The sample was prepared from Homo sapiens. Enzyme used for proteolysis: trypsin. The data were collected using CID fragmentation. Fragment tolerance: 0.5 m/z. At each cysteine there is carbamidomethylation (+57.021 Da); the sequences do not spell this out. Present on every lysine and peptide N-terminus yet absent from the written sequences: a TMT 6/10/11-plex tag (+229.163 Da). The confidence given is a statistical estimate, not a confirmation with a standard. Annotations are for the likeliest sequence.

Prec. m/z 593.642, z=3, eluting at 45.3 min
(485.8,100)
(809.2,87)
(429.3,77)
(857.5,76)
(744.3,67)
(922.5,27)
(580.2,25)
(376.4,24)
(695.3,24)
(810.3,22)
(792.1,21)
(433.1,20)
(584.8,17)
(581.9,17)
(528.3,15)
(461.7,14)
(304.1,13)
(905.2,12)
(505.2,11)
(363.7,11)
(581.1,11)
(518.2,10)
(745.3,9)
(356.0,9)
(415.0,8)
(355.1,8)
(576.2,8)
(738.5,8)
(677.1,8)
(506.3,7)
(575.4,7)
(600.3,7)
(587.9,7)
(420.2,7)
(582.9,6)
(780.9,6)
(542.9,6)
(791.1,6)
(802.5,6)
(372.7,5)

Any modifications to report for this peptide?
None.

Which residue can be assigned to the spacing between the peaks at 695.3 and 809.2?
For a gap of 113.9, the match is asparagine (N), with residue mass 114.0.

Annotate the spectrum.
304.1 = y(2) +ER, 433.1 = y(3) +E, 580.2 = y(4) +F, 695.3 = y(5) +D, 809.2 = y(6) +N, 922.5 = y(7) +L, 461.7 = y(7)++, 518.2 = y(8)++ +L, 528.3 = b(3) +GQL, 744.3 = b(5) +SE, 372.7 = b(5)++, 857.5 = b(6) +L, 429.3 = b(6)++, 485.8 = b(7)++ +L, 542.9 = b(8)++ +N, 600.3 = b(9)++ +D, 420.2 = b(6)-H2O++, 581.1 = y(4) 13C, 745.3 = b(5) 13C, 810.3 = y(6) 13C

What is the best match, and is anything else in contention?
  GQLSELLNDFEER (prob. 0.99)

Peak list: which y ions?
y2, y3, y4, y5, y6, y7 and y8.